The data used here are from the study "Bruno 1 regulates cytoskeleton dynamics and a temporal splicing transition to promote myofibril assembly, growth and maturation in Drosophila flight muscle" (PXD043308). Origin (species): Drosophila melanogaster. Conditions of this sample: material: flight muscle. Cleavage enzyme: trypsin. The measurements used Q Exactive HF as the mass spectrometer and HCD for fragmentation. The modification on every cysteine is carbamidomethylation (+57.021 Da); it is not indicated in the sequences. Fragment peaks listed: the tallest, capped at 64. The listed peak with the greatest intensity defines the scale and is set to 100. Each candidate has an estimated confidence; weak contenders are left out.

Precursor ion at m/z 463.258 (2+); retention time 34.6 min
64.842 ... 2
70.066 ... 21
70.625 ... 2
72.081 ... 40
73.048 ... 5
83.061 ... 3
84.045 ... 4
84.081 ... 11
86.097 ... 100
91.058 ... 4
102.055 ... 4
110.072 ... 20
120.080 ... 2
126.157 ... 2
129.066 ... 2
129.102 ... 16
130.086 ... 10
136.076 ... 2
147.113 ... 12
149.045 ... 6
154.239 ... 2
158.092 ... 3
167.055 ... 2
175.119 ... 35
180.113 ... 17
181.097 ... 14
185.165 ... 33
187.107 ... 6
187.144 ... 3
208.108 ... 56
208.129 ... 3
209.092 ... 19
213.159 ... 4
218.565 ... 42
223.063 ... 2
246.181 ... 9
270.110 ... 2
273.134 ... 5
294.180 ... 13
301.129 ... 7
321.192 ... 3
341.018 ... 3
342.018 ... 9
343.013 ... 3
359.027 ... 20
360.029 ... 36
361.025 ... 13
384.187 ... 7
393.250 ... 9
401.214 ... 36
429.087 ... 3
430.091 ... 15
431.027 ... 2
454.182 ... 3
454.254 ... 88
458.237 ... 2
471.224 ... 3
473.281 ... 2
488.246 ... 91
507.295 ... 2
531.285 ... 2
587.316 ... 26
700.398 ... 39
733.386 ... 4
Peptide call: QPLVSPER
Est. probability: 0.99
Mods: none
Chemical formula: C40H68N12O13
Theoretical neutral mass: 924.5029 Da
Matched intensity: 64%
Cleavages seen: 5 of 7
Protein: Delta-1-pyrroline-5-carboxylate synthase (P5CS, Q9VNW6)
Residues: 31-38
Organism: Drosophila melanogaster
Explained peaks: 70.066 (imm(P)), 72.081 (imm(V)), 84.045 (imm(E-H2O)), 86.097 (imm(L/I)), 102.055 (imm(E)), 158.092 (y1-NH3), 175.119 (y1), 185.165 (LV-CO internal), 187.107 (VS internal), 208.108 (b2-H2O), 209.092 (b2-NH3), 213.159 (LV internal), 321.192 (b3-H2O), 384.187 (y3-NH3), 401.214 (y3), 454.254 (prec-H2O(2+)), 471.224 (y4-NH3), 488.246 (y4), 507.295 (b5-H2O), 587.316 (y5), 700.398 (y6), 733.386 (b7-H2O)